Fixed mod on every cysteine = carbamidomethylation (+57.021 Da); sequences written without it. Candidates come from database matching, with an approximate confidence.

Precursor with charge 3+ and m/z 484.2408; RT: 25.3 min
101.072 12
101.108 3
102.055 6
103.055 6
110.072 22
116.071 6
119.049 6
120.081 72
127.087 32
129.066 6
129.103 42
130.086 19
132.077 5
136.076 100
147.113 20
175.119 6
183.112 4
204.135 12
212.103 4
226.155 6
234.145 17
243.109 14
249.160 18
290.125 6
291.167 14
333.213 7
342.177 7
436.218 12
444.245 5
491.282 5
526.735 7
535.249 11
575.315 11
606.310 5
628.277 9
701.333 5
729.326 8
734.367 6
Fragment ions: y1 +K 147.11 | y2 +S 234.15 | y3 +V 333.21 | y5 +NQ 575.32 | b2 +AG 129.07 | b3 +N 243.11 | b6 +RDN 628.28 | b7 +T 729.33 | y1-H2O 129.10 | y1-NH3 130.09 | y4-NH3 444.25 | a2 101.07 | a7 701.33 | NQV internal 342.18 | imm. K 101.11 | imm. F 120.08
Best hit: AGNRDNTFNQVSK (confident)
Molecular formula: C59H95N21O22 | Calculated mass: 1449.6961 Da | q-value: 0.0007 | Observed mass: 1449.701 Da | Specificity: one end was not made by the enzyme | Residues the ladder does not order: A1-G2, R4-N6, N9-Q10

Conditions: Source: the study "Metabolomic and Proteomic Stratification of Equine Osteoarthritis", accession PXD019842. Species: Equus caballus. Sample details: material: synovial fluid; extract: ProteoMiner depleted. Protease: trypsin. Mass spectrometer: Q Exactive.